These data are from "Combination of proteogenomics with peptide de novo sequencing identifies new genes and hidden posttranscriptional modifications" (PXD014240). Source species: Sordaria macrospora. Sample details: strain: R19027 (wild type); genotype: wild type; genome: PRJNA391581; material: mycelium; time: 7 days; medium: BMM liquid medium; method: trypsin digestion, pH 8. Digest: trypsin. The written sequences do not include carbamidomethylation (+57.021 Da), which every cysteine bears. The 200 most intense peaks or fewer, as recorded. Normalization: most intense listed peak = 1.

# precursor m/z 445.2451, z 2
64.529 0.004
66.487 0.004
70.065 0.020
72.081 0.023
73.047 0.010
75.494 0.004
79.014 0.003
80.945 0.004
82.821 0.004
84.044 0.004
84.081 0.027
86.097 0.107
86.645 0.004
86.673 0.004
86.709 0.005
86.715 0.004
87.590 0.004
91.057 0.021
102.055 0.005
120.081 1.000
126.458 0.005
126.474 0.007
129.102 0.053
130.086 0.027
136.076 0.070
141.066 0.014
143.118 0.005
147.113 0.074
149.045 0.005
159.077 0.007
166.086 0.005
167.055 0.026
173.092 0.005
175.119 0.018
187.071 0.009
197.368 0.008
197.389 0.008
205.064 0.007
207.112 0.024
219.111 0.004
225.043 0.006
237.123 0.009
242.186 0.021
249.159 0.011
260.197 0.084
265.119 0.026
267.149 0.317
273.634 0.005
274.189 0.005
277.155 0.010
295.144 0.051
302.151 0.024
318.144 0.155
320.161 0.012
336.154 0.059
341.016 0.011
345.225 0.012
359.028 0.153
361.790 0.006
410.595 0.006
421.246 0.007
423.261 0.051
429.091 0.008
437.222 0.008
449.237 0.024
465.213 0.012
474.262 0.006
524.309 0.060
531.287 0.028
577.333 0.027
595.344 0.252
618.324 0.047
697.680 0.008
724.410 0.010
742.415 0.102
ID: FFATYLK
Probability: 99%
Theoretical neutral mass: 888.4745 Da; Bond coverage: 6 of 6; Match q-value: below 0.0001; Taxon: Sordaria macrospora; Observed mass: 888.476 Da; Residues the ladder does not order: none
Identified fragments: 84.081 -> K-NH3 immonium | 86.097 -> L/I immonium | 120.081 -> F immonium | 129.102 -> y1-H2O | 130.086 -> y1-NH3 | 136.076 -> Y immonium | 147.113 -> y1 | 173.092 -> int(AT) | 219.111 -> int(FA) | 237.123 -> int(TY-CO) | 242.186 -> y2-H2O | 249.159 -> int(YL-CO) | 260.197 -> y2 | 265.119 -> int(TY) | 267.149 -> a2 | 277.155 -> int(YL) | 295.144 -> b2 | 302.151 -> int(FAT-H2O) | 318.144 -> int(ATY-H2O) | 320.161 -> int(FAT) | 336.154 -> int(ATY) | 423.261 -> y3 | 449.237 -> int(ATYL) | 524.309 -> y4 | 577.333 -> y5-H2O | 595.344 -> y5 | 742.415 -> y6